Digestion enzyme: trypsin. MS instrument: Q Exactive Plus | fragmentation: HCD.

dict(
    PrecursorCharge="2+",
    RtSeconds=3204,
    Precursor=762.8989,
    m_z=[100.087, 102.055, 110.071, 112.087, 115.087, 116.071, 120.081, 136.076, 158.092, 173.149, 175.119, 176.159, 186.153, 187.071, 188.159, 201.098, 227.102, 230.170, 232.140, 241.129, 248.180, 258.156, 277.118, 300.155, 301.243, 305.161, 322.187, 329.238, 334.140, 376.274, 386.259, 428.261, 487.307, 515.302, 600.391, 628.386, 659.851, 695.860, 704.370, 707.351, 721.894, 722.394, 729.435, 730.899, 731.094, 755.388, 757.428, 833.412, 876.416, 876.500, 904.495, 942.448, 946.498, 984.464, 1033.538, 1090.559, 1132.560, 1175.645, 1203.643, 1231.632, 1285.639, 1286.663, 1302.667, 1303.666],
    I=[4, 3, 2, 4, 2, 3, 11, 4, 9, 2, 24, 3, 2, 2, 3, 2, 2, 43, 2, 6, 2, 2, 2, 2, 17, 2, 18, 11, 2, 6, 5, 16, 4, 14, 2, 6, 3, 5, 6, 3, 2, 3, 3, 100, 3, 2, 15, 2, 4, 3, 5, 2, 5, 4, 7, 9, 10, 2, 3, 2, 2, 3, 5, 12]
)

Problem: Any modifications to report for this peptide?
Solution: Yep: a TMT 6/10/11-plex tag on the N-terminus and oxidation on M10.

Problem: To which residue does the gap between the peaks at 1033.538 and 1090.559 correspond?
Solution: Gap: 57.021 | Match: glycine (G) | Residue mass: 57.021

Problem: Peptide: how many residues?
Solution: 11 amino acid residues.

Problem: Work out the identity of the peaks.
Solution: 102.055 is imm(E), 112.087 is imm(R-NH3), 120.081 is imm(F), 158.092 is y(1)-NH3, 175.119 is y(1), 230.170 is cleaved tag, 258.156 is y(2)-CH4SO, 300.155 is GEI internal, 301.243 is a(1), 329.238 is b(1), 334.140 is FEG internal, 386.259 is b(2), 428.261 is y(4)-CH4SO, 487.307 is a(3), 515.302 is b(3), 600.391 is a(4), 628.386 is b(4), 704.370 is y(6)-CH4SO, 729.435 is a(5), 730.899 is precursor-CH4SO++, 757.428 is b(5), 833.412 is y(7)-CH4SO, 876.500 is a(6), 904.495 is b(6), 946.498 is y(8)-CH4SO, 1033.538 is b(7), 1090.559 is b(8), 1132.560 is y(10)-CH4SO, 1175.645 is a(9), 1203.643 is b(9)

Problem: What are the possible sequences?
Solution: [+229.1629]-VGEIEFEGLM[+15.9949]R
Probability correct: 0.99